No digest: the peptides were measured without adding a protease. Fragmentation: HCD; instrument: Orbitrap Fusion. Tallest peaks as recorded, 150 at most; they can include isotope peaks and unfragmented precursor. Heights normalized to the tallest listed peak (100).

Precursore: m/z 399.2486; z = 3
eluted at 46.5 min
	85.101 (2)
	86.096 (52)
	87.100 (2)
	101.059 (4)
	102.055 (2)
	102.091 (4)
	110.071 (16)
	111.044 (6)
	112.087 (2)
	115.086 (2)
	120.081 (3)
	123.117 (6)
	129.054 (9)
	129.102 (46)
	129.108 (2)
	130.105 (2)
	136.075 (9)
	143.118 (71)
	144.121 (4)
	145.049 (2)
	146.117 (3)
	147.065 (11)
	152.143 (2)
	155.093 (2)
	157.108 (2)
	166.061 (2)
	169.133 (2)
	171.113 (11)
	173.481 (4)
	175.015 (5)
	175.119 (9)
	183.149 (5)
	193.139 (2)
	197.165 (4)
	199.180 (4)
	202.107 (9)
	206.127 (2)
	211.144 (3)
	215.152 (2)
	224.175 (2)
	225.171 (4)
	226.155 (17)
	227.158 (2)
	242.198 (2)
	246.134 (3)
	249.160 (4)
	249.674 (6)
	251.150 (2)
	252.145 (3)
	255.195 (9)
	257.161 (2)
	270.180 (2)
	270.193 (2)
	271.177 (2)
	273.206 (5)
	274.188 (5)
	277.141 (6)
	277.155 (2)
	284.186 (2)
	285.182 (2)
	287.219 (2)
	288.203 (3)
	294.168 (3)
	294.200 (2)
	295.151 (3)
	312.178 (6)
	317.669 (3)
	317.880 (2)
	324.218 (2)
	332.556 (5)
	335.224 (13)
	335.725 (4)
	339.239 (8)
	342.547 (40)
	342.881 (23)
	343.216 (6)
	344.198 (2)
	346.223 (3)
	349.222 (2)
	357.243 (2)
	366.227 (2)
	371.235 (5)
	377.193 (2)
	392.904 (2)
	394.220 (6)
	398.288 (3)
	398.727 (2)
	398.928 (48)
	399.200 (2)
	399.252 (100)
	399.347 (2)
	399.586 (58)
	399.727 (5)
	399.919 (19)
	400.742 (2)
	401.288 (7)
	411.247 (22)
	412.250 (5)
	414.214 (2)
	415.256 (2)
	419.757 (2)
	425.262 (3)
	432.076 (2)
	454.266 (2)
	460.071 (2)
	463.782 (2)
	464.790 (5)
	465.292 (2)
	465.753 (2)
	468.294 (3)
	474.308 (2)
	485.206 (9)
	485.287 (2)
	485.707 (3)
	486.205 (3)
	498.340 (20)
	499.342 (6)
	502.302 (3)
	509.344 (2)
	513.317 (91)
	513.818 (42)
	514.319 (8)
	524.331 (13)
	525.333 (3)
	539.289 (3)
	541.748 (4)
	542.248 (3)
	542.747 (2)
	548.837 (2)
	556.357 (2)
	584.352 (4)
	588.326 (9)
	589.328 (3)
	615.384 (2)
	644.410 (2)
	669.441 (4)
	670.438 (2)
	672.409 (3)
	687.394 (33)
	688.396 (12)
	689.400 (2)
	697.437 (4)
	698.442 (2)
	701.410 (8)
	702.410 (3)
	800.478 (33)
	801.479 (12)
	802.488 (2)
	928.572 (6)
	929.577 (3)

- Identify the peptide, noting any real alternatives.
  GLPKIYIHRV
Match confidence: firm
Other possibilities: none in contention

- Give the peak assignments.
  y2 274.19 | y3 411.25 | y3 2+ 206.13 | y4 524.33 | y5 687.39 | y5 2+ 344.20 | y6 800.48 | y7 928.57 | y7 2+ 464.79 | y8 2+ 513.32 | y8 3+ 342.55 | b2 171.11 | b5 509.34 | b6 672.41 | y2-NH3 257.16 | y3-NH3 394.22 | a2 143.12 | a6 644.41 | parent 3+ 399.25 | internal LP-CO 183.15 | internal LP 211.14 | internal PK 226.16 | internal IY-CO 249.16 | internal IH 251.15 | internal IY 277.16 | internal HR 294.17 | internal LPK 339.24 | internal YIH 414.21 | internal PKIY 502.30 | internal PKIYI 615.38 | immonium L/I 86.10 | immonium H 110.07 | immonium R-NH3 112.09 | immonium Y 136.08 | immonium L/I isotope 87.10 | a2 isotope 144.12 | internal PK isotope 227.16 | y8 3+ isotope 342.88 | y8 3+ 2nd isotope 343.22 | parent 3+ isotope 399.59 | parent 3+ 2nd isotope 399.92 | y3 isotope 412.25 | y7 2+ isotope 465.29 | y8 2+ isotope 513.82 | y8 2+ 2nd isotope 514.32 | y4 isotope 525.33 | y5 isotope 688.40 | y5 2nd isotope 689.40 | y6 isotope 801.48 | y6 2nd isotope 802.49 | y7 isotope 929.58